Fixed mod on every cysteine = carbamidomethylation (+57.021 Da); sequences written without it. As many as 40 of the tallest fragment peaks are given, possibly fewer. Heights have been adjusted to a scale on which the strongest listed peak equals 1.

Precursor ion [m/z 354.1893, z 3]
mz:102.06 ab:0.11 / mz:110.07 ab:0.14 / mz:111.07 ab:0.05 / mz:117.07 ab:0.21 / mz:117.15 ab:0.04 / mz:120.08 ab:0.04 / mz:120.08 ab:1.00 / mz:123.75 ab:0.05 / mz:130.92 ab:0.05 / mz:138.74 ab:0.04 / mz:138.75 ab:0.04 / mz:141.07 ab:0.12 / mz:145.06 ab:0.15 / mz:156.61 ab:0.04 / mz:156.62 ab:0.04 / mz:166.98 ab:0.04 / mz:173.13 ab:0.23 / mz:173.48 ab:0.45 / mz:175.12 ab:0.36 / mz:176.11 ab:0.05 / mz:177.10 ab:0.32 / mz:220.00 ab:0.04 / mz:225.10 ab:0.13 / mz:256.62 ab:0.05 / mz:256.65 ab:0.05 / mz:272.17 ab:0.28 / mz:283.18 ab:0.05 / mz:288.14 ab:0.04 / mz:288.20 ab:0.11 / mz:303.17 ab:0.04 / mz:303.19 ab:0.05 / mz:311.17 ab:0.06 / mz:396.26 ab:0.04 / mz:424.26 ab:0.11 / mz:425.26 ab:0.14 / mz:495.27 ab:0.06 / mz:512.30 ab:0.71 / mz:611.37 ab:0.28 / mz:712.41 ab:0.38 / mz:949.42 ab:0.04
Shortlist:
1. SGGFTVSHLR: 0.99
Modified residues: none; Molecular formula: C46H73N15O14; Monoisotopic mass: 1059.5461 Da; Precursor error: -0.1 ppm; Species: Nitratidesulfovibrio vulgaris
Identified fragments:
- 175.12: y1
- 288.20: y2
- 425.26: y3
- 512.30: y4
- 256.65: y4²⁺
- 611.37: y5
- 712.41: y6
- 145.06: b2
- 495.27: y4-NH3
- 117.07: a2
- 225.10: SH internal
- 110.07: imm. H
- 120.08: imm. F

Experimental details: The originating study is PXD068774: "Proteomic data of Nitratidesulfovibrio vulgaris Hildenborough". The biological source of the sample is Nitratidesulfovibrio vulgaris str. Hildenborough. Experimental condition: strain: Hildenborough DSM 644; material: whole cell pellet; treatment: no sulfamethoxazole; dose: 0 µM; medium: hydrogen, acetate, sulfate; time: day 31, late stationary phase; extract: tryptic digest of crude extract. The peptides result from digestion with trypsin. Instrument: Orbitrap Fusion, HCD.